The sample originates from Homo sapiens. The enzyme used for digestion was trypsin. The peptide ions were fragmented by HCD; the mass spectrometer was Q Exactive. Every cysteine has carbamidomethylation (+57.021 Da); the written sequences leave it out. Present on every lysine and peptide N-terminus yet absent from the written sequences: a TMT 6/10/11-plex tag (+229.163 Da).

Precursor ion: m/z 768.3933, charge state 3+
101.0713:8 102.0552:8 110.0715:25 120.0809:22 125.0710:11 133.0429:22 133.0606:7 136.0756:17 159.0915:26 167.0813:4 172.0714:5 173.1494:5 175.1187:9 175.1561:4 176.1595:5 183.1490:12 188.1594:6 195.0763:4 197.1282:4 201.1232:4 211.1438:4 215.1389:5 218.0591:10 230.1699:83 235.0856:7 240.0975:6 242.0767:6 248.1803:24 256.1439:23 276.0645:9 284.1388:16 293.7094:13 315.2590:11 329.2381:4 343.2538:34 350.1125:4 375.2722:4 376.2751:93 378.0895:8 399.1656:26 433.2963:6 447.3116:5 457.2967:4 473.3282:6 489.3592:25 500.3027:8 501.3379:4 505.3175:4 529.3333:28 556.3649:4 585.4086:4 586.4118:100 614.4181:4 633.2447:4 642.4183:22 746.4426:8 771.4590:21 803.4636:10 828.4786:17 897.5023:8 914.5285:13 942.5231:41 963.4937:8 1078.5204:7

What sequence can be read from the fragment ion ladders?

From precursor m/z 768.3933 and charge 3+, the neutral mass comes to 2302.158 Da.

We read the y series from the C-terminus, starting from water plus a proton (19.018):
y1 376.2751: +357.2573 = K(+229.16)
y2 489.3592: +113.0841 = L/I
y3 586.4118: +97.0526 = P
y4 746.4426: +160.0308 = C(+57.02)
y5 803.4636: +57.0210 = G
y6 963.4937: +160.0301 = C(+57.02)
y7 1078.5204: +115.0267 = D
From: last y ion; to: whole peptide (MH+); difference: 1224.64 = a gap that this step does not resolve

b ladder (N-terminus first), start = proton (1.007):
b1 343.2538: +342.2465 = L/I with the terminal +229.16
b2 529.3333: +186.0795 = W
b3 642.4183: +113.0850 = L/I
b4 771.4590: +129.0407 = E
b5 828.4786: +57.0196 = G
b6 942.5231: +114.0445 = N

Across the two ladders, b 942.5231 to the complement of y 1078.5204: 283.13 = maybe P + W; order not shown

Sequence with mass gaps: LWLEGN[283.13]DCGCPLK. L is written for L/I.

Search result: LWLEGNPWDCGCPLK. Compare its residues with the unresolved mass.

- PW: calculated 283.132, observed 283.13
Calculated mass 2302.164 Da; observed 2302.158 Da.

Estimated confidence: 0.99
Ion assignments:
- imm. E, 102.0552
- imm. C(cam), 133.0429
- imm. W, 159.0915
- internal GN, 172.0714
- internal PL-CO, 183.1490
- internal PL, 211.1438
- internal CG, 218.0591
- whole tag, 230.1699
- internal PW-CO, 256.1439
- internal DC, 276.0645
- internal PW, 284.1388
- y3^2, 293.7094
- a1, 315.2590
- b1, 343.2538
- y1, 376.2751
- internal CGC, 378.0895
- internal PWD, 399.1656
- y2, 489.3592
- a2, 501.3379
- b2, 529.3333
- y3, 586.4118
- a3, 614.4181
- b3, 642.4183
- y4, 746.4426
- b4, 771.4590
- y5, 803.4636
- b5, 828.4786
- a6, 914.5285
- b6, 942.5231
- y6, 963.4937
- y7, 1078.5204